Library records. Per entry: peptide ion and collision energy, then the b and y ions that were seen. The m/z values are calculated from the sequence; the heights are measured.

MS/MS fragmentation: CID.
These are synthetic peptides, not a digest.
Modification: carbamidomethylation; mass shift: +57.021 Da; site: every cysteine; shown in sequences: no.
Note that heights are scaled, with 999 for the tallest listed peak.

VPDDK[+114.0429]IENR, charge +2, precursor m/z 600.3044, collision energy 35
175.119 Th / 10 [y_1]
289.162 Th / 80 [y_2]
312.155 Th / 20 [b_3]
387.217 Th / 10 [y_5(2+)]
418.204 Th / 70 [y_3]
427.182 Th / 40 [b_4]
444.730 Th / 10 [y_6(2+)]
502.244 Th / 30 [y_7(2+)]
531.289 Th / 60 [y_4]
550.770 Th / 999 [y_8(2+)]
669.320 Th / 30 [b_5]
773.426 Th / 90 [y_5]
782.404 Th / 30 [b_6]
888.453 Th / 40 [y_6]
911.447 Th / 60 [b_7]
1003.480 Th / 70 [y_7]
1025.490 Th / 10 [b_8]
1100.533 Th / 20 [y_8]

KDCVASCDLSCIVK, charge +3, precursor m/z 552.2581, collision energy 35
244.129 Th / 10 [b_2]
246.181 Th / 60 [y_2]
260.152 Th / 20 [y_4(2+)]
287.636 Th / 140 [b_5(2+)]
303.668 Th / 20 [y_5(2+)]
331.152 Th / 50 [b_6(2+)]
359.265 Th / 50 [y_3]
360.210 Th / 90 [y_6(2+)]
404.160 Th / 20 [b_3]
411.168 Th / 50 [b_7(2+)]
417.723 Th / 70 [y_7(2+)]
468.681 Th / 210 [b_8(2+)]
497.738 Th / 190 [y_8(2+)]
503.228 Th / 170 [b_4]
519.296 Th / 210 [y_4]
525.223 Th / 519 [b_9(2+)]
541.254 Th / 350 [y_9(2+)]
568.739 Th / 120 [b_10(2+)]
574.265 Th / 190 [b_5]
576.773 Th / 70 [y_10(2+)]
606.328 Th / 629 [y_5]
626.307 Th / 40 [y_11(2+)]
648.755 Th / 50 [b_11(2+)]
661.297 Th / 130 [b_6]
705.297 Th / 210 [b_12(2+)]
706.323 Th / 50 [y_12(2+)]
719.412 Th / 240 [y_6]
754.831 Th / 999 [b_13(2+)]
763.836 Th / 30 [y_13(2+)]
821.328 Th / 30 [b_7]
834.439 Th / 220 [y_7]
936.355 Th / 70 [b_8]
994.470 Th / 20 [y_8]
1049.439 Th / 10 [b_9]
1081.502 Th / 20 [y_9]

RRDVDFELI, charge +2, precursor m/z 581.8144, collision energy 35
245.186 Th / 140 [y_2]
264.156 Th / 40 [b_4(2+)]
313.210 Th / 120 [b_2]
321.670 Th / 999 [b_5(2+)]
374.229 Th / 30 [y_3]
395.204 Th / 110 [b_6(2+)]
428.236 Th / 130 [b_3]
459.725 Th / 689 [b_7(2+)]
503.764 Th / 30 [y_8(2+)]
516.267 Th / 699 [b_8(2+)]
521.297 Th / 100 [y_4]
527.305 Th / 40 [b_4]
642.332 Th / 490 [b_5]
735.392 Th / 40 [y_6]
789.400 Th / 20 [b_6]
918.443 Th / 50 [b_7]
1006.520 Th / 10 [y_8]
1031.527 Th / 20 [b_8]

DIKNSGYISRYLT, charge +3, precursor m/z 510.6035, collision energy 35
229.118 Th / 50 [b_2]
233.150 Th / 40 [y_2]
308.158 Th / 20 [b_6(2+)]
320.177 Th / 20 [y_5(2+)]
357.213 Th / 10 [b_3]
376.719 Th / 260 [y_6(2+)]
389.690 Th / 120 [b_7(2+)]
396.213 Th / 40 [y_3]
446.232 Th / 280 [b_8(2+)]
458.250 Th / 60 [y_7(2+)]
471.256 Th / 140 [b_4]
486.761 Th / 40 [y_8(2+)]
489.748 Th / 140 [b_9(2+)]
552.314 Th / 80 [y_4]
558.288 Th / 10 [b_5]
567.799 Th / 100 [b_10(2+)]
587.299 Th / 30 [y_10(2+)]
615.310 Th / 160 [b_6]
639.346 Th / 420 [y_5]
649.330 Th / 539 [b_11(2+)]
651.346 Th / 190 [y_11(2+)]
705.872 Th / 999 [b_12(2+)]
707.888 Th / 20 [y_12(2+)]
752.430 Th / 110 [y_6]
778.373 Th / 420 [b_7]
891.457 Th / 20 [b_8]

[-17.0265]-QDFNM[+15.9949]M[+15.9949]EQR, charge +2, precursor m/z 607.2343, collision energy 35
175.119 Th / 150 [y_1]
227.066 Th / 80 [b_2]
303.178 Th / 400 [y_2]
363.649 Th / 40 [y_5(2+)]
374.135 Th / 70 [b_3]
420.671 Th / 919 [y_6(2+)]
432.220 Th / 470 [y_3]
488.178 Th / 190 [b_4]
494.205 Th / 599 [y_7(2+)]
551.718 Th / 40 [y_8(2+)]
579.255 Th / 959 [y_4]
635.213 Th / 999 [b_5]
726.291 Th / 559 [y_5]
782.248 Th / 320 [b_6]
840.334 Th / 110 [y_6]
911.291 Th / 330 [b_7]
987.402 Th / 10 [y_7]
1039.350 Th / 450 [b_8]

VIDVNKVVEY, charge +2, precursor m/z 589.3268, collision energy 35
182.081 Th / 170 [y_1]
213.160 Th / 130 [b_2]
311.124 Th / 220 [y_2]
328.187 Th / 120 [b_3]
410.192 Th / 140 [y_3]
427.255 Th / 90 [b_4]
434.269 Th / 30 [b_8(2+)]
498.790 Th / 310 [b_9(2+)]
509.261 Th / 50 [y_4]
539.793 Th / 30 [y_9(2+)]
541.298 Th / 70 [b_5]
637.356 Th / 50 [y_5]
669.393 Th / 80 [b_6]
751.398 Th / 200 [y_6]
768.461 Th / 330 [b_7]
850.467 Th / 110 [y_7]
867.530 Th / 999 [b_8]
965.494 Th / 609 [y_8]
996.572 Th / 729 [b_9]
1078.578 Th / 10 [y_9]

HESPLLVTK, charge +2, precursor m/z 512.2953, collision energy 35
147.113 Th / 20 [y_1]
226.100 Th / 10 [b_4(2+)]
248.160 Th / 240 [y_2]
267.109 Th / 430 [b_2]
282.642 Th / 10 [b_5(2+)]
335.729 Th / 50 [y_6(2+)]
339.184 Th / 30 [b_6(2+)]
347.229 Th / 110 [y_3]
354.141 Th / 80 [b_3]
379.245 Th / 10 [y_7(2+)]
388.719 Th / 60 [b_7(2+)]
439.243 Th / 100 [b_8(2+)]
443.766 Th / 20 [y_8(2+)]
460.313 Th / 70 [y_4]
564.278 Th / 80 [b_5]
573.397 Th / 20 [y_5]
670.450 Th / 260 [y_6]
677.362 Th / 230 [b_6]
757.482 Th / 999 [y_7]
776.430 Th / 370 [b_7]
877.478 Th / 110 [b_8]
886.524 Th / 380 [y_8]

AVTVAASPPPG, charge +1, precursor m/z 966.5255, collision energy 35
270.145 Th / 20 [y_3]
367.198 Th / 999 [y_4]
454.230 Th / 100 [y_5]
525.267 Th / 20 [y_6]
596.304 Th / 20 [y_7]
600.335 Th / 80 [b_7]
695.372 Th / 30 [y_8]
697.388 Th / 40 [b_8]
794.441 Th / 40 [b_9]
796.420 Th / 10 [y_9]
891.493 Th / 140 [b_10]
895.488 Th / 20 [y_10]

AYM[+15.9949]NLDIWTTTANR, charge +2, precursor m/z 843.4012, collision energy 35
289.162 Th / 50 [y_2]
360.199 Th / 130 [y_3]
382.143 Th / 40 [b_3]
425.214 Th / 10 [y_7(2+)]
461.247 Th / 290 [y_4]
496.186 Th / 50 [b_4]
562.294 Th / 420 [y_5]
609.270 Th / 400 [b_5]
663.342 Th / 879 [y_6]
724.297 Th / 270 [b_6]
726.351 Th / 300 [y_12(2+)]
807.883 Th / 70 [y_13(2+)]
849.421 Th / 859 [y_7]
962.505 Th / 400 [y_8]
1023.460 Th / 410 [b_8]
1077.532 Th / 999 [y_9]
1124.508 Th / 200 [b_9]
1190.616 Th / 130 [y_10]
1225.556 Th / 100 [b_10]
1304.659 Th / 200 [y_11]
1326.604 Th / 40 [b_11]
1397.641 Th / 40 [b_12]
1451.695 Th / 10 [y_12]
1511.683 Th / 40 [b_13]

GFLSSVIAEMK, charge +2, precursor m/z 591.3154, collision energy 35
205.097 Th / 170 [b_2]
278.153 Th / 240 [y_2]
318.181 Th / 280 [b_3]
389.212 Th / 140 [y_7(2+)]
405.213 Th / 190 [b_4]
407.196 Th / 500 [y_3]
478.233 Th / 539 [y_4]
489.270 Th / 340 [y_9(2+)]
492.245 Th / 90 [b_5]
562.805 Th / 90 [y_10(2+)]
690.385 Th / 300 [y_6]
704.398 Th / 290 [b_7]
775.435 Th / 450 [b_8]
777.417 Th / 410 [y_7]
864.450 Th / 999 [y_8]
904.477 Th / 220 [b_9]
977.534 Th / 460 [y_9]
1035.518 Th / 150 [b_10]

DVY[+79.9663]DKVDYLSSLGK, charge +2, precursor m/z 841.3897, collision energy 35
317.218 Th / 60 [y_3]
404.250 Th / 110 [y_4]
458.132 Th / 170 [b_3]
491.282 Th / 340 [y_5]
539.710 Th / 20 [b_8(2+)]
555.314 Th / 90 [y_10(2+)]
573.159 Th / 190 [b_4]
596.252 Th / 50 [b_9(2+)]
604.366 Th / 230 [y_6]
612.827 Th / 30 [y_11(2+)]
683.284 Th / 80 [b_11(2+)]
701.254 Th / 190 [b_5]
734.342 Th / 999 [y_12(2+)]
767.430 Th / 619 [y_7]
768.337 Th / 150 [b_13(2+)]
783.876 Th / 669 [y_13(2+)]
800.323 Th / 270 [b_6]
882.457 Th / 659 [y_8]
915.350 Th / 420 [b_7]
981.525 Th / 569 [y_9]
1078.413 Th / 140 [b_8]
1109.620 Th / 310 [y_10]
1191.497 Th / 190 [b_9]
1224.647 Th / 190 [y_11]
1278.529 Th / 70 [b_10]
1365.561 Th / 30 [b_11]
1467.677 Th / 60 [y_12]
1478.645 Th / 70 [b_12]
1535.667 Th / 50 [b_13]

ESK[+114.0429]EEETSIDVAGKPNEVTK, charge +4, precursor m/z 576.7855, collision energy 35
248.160 Th / 20 [y_2]
344.187 Th / 20 [y_6(2+)]
347.229 Th / 10 [y_3]
348.201 Th / 20 [y_10(3+)]
359.156 Th / 10 [b_5(2+)]
386.544 Th / 30 [y_11(3+)]
408.235 Th / 20 [y_7(2+)]
423.677 Th / 40 [b_6(2+)]
424.238 Th / 140 [y_12(3+)]
436.745 Th / 390 [y_8(2+)]
453.249 Th / 90 [y_13(3+)]
459.220 Th / 10 [b_3]
472.264 Th / 639 [y_9(2+)]
474.201 Th / 50 [b_7(2+)]
476.271 Th / 20 [y_4]
486.931 Th / 390 [y_14(3+)]
517.717 Th / 60 [b_8(2+)]
521.798 Th / 470 [y_10(2+)]
529.946 Th / 60 [y_15(3+)]
539.925 Th / 40 [b_14(3+)]
579.312 Th / 20 [y_11(2+)]
631.773 Th / 60 [b_10(2+)]
635.854 Th / 599 [y_12(2+)]
679.370 Th / 699 [y_13(2+)]
681.307 Th / 80 [b_11(2+)]
687.367 Th / 260 [y_6]
696.687 Th / 90 [y_18(3+)]
717.305 Th / 70 [b_5]
720.010 Th / 20 [b_19(3+)]
725.697 Th / 50 [y_19(3+)]
729.894 Th / 999 [y_14(2+)]
745.336 Th / 20 [b_13(2+)]
794.415 Th / 270 [y_15(2+)]
815.462 Th / 20 [y_7]
846.348 Th / 30 [b_6]
858.936 Th / 30 [y_16(2+)]
872.484 Th / 40 [y_8]
943.521 Th / 40 [y_9]
947.395 Th / 10 [b_7]
1034.427 Th / 20 [b_8]